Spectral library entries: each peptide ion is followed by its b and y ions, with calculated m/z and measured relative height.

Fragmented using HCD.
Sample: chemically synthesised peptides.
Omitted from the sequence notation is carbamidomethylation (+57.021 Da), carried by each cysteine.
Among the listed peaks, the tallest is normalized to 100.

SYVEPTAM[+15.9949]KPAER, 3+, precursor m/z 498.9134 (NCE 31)
[
175.119 | 6 = y1
251.103 | 33 = b2
304.162 | 2 = y2
350.171 | 7 = b3
409.713 | 4 = y7^2
460.237 | 6 = y8^2
472.251 | 18 = y4
508.763 | 100 = y9^2
573.285 | 17 = y10^2
600.346 | 6 = y5
622.819 | 29 = y11^2
747.382 | 5 = y6
818.419 | 5 = y7
919.467 | 4 = y8
1016.519 | 9 = y9
]

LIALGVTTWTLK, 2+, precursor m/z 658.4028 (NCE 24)
[
147.113 | 3 = y1
227.175 | 56 = b2
260.197 | 2 = y2
298.213 | 67 = b3
361.245 | 5 = y3
411.297 | 14 = b4
453.258 | 1 = y8^2
468.318 | 6 = b5
509.800 | 4 = y9^2
545.319 | 9 = y10^2
547.324 | 5 = y4
567.386 | 7 = b6
601.861 | 3 = y11^2
648.372 | 8 = y5
668.434 | 2 = b7
749.419 | 32 = y6
769.482 | 1 = b8
848.488 | 18 = y7
905.509 | 100 = y8
955.561 | 1 = b9
1018.593 | 34 = y9
1056.609 | 1 = b10
1089.630 | 93 = y10
1169.693 | 1 = b11
1202.714 | 2 = y11
]

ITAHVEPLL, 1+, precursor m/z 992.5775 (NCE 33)
[
245.186 | 9 = y2
342.239 | 6 = y3
423.235 | 92 = b4
471.281 | 5 = y4
522.303 | 74 = b5
651.346 | 100 = b6
707.409 | 9 = y6
748.399 | 6 = b7
778.446 | 3 = y7
861.483 | 9 = b8
879.493 | 5 = y8
]

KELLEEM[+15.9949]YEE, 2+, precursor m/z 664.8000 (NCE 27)
[
148.060 | 100 = y1
258.145 | 9 = b2
277.103 | 13 = y2
371.229 | 20 = b3
445.220 | 27 = b7^2
484.313 | 30 = b4
613.356 | 20 = b5
742.398 | 28 = b6
889.434 | 58 = b7
1052.497 | 44 = b8
1181.539 | 36 = b9
]

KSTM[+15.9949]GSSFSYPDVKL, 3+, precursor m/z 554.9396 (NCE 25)
[
132.102 | 39 = y1
216.134 | 2 = b2
260.197 | 10 = y2
286.176 | 48 = y5^2
304.639 | 2 = b6^2
359.265 | 13 = y3
367.708 | 15 = y6^2
465.205 | 11 = b9^2
474.292 | 4 = y4
521.239 | 3 = b5
571.345 | 100 = y5
608.271 | 4 = b6
695.303 | 17 = b7
734.408 | 15 = y6
821.440 | 17 = y7
842.371 | 11 = b8
929.403 | 22 = b9
1092.467 | 8 = b10
]

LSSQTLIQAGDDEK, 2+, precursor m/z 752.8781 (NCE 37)
[
147.113 | 28 = y1
201.123 | 38 = b2
276.155 | 52 = y2
391.182 | 33 = y3
506.209 | 12 = y4
517.262 | 13 = b5
563.231 | 63 = y5
634.268 | 100 = y6
762.326 | 43 = y7
875.411 | 89 = y8
988.495 | 43 = y9
1089.542 | 39 = y10
]

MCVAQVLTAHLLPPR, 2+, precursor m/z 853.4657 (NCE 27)
[
175.119 | 10 = y1
292.078 | 32 = b2
369.224 | 100 = y3
391.147 | 20 = b3
482.309 | 9 = y4
689.311 | 10 = b6
707.930 | 8 = y13^2
732.452 | 12 = y6
803.489 | 11 = y7
904.536 | 35 = y8
1017.620 | 54 = y9
1111.539 | 10 = b10
1116.689 | 22 = y10
1224.623 | 9 = b11
1244.747 | 24 = y11
1337.707 | 51 = b12
]

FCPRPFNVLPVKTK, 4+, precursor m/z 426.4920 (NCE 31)
[
147.113 | 3 = y1
248.160 | 10 = y2
281.134 | 1 = b4^2
286.692 | 17 = y5^2
308.106 | 27 = b2
329.660 | 1 = b5^2
343.234 | 2 = y6^2
376.255 | 19 = y3
403.194 | 2 = b6^2
449.790 | 1 = y8^2
460.216 | 20 = b7^2
465.954 | 1 = y12^3
475.324 | 9 = y4
509.750 | 7 = b8^2
519.618 | 1 = b13^3
561.260 | 2 = b4
566.292 | 1 = b9^2
572.377 | 100 = y5
658.313 | 1 = b5
685.461 | 6 = y6
698.427 | 1 = y12^2
728.400 | 1 = b12^2
784.529 | 1 = y7
805.381 | 2 = b6
898.572 | 1 = y8
919.424 | 19 = b7
1018.493 | 2 = b8
1131.577 | 1 = b9
]

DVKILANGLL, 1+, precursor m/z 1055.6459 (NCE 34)
[
343.198 | 29 = b3
456.282 | 100 = b4
569.366 | 36 = b5
640.403 | 18 = b6
811.467 | 10 = b8
841.551 | 5 = y8
]

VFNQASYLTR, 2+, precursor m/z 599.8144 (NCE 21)
[
175.119 | 3 = y1
247.144 | 100 = b2
276.167 | 4 = y2
361.187 | 6 = b3
389.251 | 4 = y3
476.746 | 15 = y8^2
489.246 | 5 = b4
550.280 | 8 = y9^2
552.314 | 6 = y4
560.283 | 5 = b5
639.346 | 19 = y5
647.315 | 1 = b6
710.383 | 20 = y6
810.378 | 1 = b7
838.442 | 6 = y7
923.462 | 1 = b8
952.485 | 20 = y8
1099.553 | 2 = y9
]

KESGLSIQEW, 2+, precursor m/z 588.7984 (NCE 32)
[
205.097 | 100 = y1
258.145 | 11 = b2
334.140 | 12 = y2
345.177 | 12 = b3
462.198 | 7 = y3
486.753 | 3 = b9^2
515.282 | 32 = b5
602.314 | 40 = b6
715.398 | 47 = b7
843.457 | 48 = b8
972.500 | 41 = b9
]

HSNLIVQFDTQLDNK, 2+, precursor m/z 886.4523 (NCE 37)
[
147.113 | 26 = y1
225.098 | 100 = b2
261.156 | 73 = y2
339.141 | 57 = b3
376.183 | 29 = y3
452.225 | 98 = b4
489.267 | 26 = y4
565.309 | 51 = b5
664.378 | 26 = b6
718.373 | 16 = y6
792.436 | 17 = b7
980.468 | 15 = y8
1207.595 | 19 = y10
]